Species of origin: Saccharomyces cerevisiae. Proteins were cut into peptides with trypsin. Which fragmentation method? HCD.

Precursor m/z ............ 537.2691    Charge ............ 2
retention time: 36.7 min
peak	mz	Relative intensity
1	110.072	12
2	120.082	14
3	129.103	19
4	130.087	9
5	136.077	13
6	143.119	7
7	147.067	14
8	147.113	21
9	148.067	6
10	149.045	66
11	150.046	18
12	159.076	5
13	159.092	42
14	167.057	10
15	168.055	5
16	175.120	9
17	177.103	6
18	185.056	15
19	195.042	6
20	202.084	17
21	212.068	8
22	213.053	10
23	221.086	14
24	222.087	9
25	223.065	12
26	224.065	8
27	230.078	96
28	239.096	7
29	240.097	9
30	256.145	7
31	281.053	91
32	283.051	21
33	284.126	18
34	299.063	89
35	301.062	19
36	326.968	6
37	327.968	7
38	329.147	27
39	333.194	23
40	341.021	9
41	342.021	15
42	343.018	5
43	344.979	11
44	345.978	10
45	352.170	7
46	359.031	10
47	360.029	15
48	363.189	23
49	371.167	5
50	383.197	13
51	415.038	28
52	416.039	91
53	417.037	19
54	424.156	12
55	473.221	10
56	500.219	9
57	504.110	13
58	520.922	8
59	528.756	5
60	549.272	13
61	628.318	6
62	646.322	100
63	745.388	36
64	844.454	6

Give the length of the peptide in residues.
It has 9 residues.

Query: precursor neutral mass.
Using (m/z − 1.00728) × 2, the mass is 1072.524 Da.

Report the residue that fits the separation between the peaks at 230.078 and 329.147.
Taking the difference yields 99.069, in agreement with valine (V), residue mass 99.068.

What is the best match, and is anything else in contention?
{"DNVVPWSEK": "99%"}

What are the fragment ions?
129.103 y1-H2O, 130.087 y1-NH3, 147.113 y1, 159.092 immonium W, 202.084 a2, 212.068 b2-H2O, 213.053 b2-NH3, 230.078 b2, 329.147 b3, 363.189 y3, 500.219 int. PWSE, 528.756 prec-NH3^2+, 549.272 y4, 628.318 y5-H2O, 646.322 y5, 745.388 y6, 844.454 y7

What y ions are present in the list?
y1, y3, y4, y5, y6 and y7.

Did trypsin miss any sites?
No.